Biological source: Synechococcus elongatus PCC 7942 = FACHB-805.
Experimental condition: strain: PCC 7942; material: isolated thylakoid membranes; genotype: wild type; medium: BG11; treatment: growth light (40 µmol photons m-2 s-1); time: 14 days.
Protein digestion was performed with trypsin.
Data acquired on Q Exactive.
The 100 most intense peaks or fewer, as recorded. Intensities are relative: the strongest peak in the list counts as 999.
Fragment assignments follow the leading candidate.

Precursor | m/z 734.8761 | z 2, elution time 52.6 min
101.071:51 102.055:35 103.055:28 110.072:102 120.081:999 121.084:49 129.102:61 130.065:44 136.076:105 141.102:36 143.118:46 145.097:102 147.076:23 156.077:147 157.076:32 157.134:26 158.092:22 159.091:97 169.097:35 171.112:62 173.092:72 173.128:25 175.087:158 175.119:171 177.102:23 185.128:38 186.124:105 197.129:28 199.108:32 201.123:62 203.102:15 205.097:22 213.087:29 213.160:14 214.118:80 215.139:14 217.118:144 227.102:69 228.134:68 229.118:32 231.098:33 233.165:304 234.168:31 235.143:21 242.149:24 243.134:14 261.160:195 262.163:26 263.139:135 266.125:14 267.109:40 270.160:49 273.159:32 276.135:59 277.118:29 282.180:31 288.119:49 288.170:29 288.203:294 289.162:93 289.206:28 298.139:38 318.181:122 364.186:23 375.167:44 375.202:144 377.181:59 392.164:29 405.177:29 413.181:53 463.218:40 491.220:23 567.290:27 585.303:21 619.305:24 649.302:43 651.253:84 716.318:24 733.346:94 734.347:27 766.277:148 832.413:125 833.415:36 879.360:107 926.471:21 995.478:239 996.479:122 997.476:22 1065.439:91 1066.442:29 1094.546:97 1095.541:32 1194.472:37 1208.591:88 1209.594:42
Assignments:
120.081: F immonium
233.165: a2
288.203: y2
995.478: y8
261.160: b2
175.119: y1
375.202: b3
263.139: int(VY)
832.413: y7
996.479: y8 isotope
186.124: int(NV-CO)
136.076: Y immonium
1094.546: y9
1208.591: y10
214.118: int(NV)
228.134: int(LN)
201.123: int(DI-CO)
377.181: int(NVY)
121.084: F immonium isotope
1209.594: y10 isotope
833.415: y7 isotope
102.055: E immonium
229.118: int(DI)
1095.541: y9 isotope
234.168: a2 isotope
289.206: y2 isotope
262.163: b2 isotope
716.318: y6-NH3
619.305: y5
997.476: y8 2nd isotope
158.092: y1-NH3
235.143: int(VY-CO)
Top candidate: FLNVYVNSEDIR
Confidence: confident, 99%
Calculated monoisotopic mass: 1467.7358 Da; Error: +1.3 ppm; Protein's organism: Synechococcus elongatus; Residues the ladder does not order: F1-L2, V6-N7, S8-D10